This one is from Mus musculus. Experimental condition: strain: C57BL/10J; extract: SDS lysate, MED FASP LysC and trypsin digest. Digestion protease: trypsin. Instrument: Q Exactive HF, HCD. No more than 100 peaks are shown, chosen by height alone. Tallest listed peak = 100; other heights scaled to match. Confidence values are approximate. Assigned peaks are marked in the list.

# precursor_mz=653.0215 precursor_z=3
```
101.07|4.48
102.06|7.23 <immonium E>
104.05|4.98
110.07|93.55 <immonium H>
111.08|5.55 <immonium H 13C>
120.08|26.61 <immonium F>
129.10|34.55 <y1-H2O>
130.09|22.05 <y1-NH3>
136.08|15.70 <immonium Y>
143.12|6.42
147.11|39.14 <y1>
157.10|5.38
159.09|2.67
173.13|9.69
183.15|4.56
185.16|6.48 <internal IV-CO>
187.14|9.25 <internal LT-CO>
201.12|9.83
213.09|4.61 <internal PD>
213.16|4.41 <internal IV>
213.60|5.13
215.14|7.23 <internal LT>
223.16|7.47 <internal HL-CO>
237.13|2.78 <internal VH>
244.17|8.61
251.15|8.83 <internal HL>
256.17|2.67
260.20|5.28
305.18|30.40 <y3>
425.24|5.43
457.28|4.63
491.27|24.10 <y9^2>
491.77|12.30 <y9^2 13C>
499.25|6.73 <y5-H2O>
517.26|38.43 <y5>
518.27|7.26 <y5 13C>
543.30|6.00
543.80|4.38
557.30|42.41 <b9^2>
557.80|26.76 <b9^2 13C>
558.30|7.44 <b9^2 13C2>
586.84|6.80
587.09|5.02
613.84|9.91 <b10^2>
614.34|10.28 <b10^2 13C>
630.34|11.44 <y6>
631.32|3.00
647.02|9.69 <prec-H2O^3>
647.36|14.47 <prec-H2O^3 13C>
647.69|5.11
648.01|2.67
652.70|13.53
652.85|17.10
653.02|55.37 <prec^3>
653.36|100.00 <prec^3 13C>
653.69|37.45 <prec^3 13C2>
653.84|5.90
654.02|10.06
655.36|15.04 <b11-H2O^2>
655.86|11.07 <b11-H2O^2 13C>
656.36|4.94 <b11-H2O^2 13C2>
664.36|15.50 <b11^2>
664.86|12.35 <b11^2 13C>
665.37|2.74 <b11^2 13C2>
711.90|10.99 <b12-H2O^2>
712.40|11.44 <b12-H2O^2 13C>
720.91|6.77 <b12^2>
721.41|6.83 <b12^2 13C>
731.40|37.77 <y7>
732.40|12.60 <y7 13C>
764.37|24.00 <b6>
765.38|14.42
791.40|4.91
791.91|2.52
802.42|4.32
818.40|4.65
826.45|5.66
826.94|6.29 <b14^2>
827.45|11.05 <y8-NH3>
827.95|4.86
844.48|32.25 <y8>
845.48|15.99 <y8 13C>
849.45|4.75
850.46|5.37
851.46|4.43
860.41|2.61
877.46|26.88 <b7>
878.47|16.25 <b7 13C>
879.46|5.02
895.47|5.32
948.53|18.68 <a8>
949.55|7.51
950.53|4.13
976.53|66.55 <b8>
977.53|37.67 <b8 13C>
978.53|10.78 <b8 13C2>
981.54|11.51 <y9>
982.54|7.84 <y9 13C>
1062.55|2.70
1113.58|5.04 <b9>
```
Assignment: FPRYAEIVHLTLPDGTK
Probability: 0.99
Calculated monoisotopic mass: 1956.0469 Da | Mass error: -2.2 ppm | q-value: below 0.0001 | Organism: Mus musculus | Measured neutral mass: 1956.043 Da